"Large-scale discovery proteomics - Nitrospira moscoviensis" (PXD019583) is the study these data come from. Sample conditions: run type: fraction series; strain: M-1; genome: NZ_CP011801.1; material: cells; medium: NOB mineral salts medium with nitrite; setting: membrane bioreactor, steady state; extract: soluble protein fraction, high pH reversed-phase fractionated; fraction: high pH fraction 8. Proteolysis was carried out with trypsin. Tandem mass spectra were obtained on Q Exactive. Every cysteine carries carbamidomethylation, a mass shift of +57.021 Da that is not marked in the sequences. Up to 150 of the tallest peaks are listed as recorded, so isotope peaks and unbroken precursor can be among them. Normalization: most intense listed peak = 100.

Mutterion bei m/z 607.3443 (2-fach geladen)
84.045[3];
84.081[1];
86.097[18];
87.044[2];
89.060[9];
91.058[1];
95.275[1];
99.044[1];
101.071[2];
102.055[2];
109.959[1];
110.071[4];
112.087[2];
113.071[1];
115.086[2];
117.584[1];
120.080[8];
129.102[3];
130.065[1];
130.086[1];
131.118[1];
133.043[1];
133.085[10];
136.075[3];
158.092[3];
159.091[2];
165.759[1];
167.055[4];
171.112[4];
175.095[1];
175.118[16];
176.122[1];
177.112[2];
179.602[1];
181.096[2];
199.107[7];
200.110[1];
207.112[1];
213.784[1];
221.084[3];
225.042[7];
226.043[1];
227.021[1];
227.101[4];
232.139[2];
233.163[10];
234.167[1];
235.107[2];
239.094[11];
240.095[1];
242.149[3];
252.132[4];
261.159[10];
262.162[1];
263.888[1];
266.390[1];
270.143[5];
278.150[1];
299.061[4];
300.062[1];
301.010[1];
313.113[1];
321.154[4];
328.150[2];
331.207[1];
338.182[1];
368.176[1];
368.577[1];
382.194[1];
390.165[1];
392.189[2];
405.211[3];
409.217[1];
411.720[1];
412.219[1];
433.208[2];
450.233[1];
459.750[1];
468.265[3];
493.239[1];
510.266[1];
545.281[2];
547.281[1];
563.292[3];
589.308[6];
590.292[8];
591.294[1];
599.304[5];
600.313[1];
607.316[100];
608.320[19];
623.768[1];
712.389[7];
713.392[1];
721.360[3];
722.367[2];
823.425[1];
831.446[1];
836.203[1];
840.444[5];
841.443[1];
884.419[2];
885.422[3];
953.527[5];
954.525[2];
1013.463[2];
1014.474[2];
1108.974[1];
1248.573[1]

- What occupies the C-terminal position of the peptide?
  R, arginine.

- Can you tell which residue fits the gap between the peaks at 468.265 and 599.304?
  The difference is 131.039, which corresponds to methionine (M), residue mass 131.040.

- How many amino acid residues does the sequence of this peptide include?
  It contains 10 residues.

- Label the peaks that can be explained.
  - y(1) +R, 175.12
- y(2) +G, 232.14
- y(3) +V, 331.21
- y(4) +H, 468.27
- y(5) +M, 599.30
- y(6) +L, 712.39
- y(7) +Q, 840.44
- y(8) +L, 953.53
- b(2) +IF, 261.16
- y(1)-NH3, 158.09
- y(7)-NH3, 823.43
- a(2), 233.16
- Q-NH3 immonium, 84.05
- L/I immonium, 86.10
- Q immonium, 101.07
- H immonium, 110.07
- R-NH3 immonium, 112.09
- F immonium, 120.08
- y(1) 13C, 176.12
- a(2) 13C, 234.17
- b(2) 13C, 262.16
- y(5) 13C, 600.31
- y(6) 13C, 713.39
- y(7) 13C, 841.44
- y(8) 13C, 954.53

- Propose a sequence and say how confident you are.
  IFLQLMHVGR, probability 0.99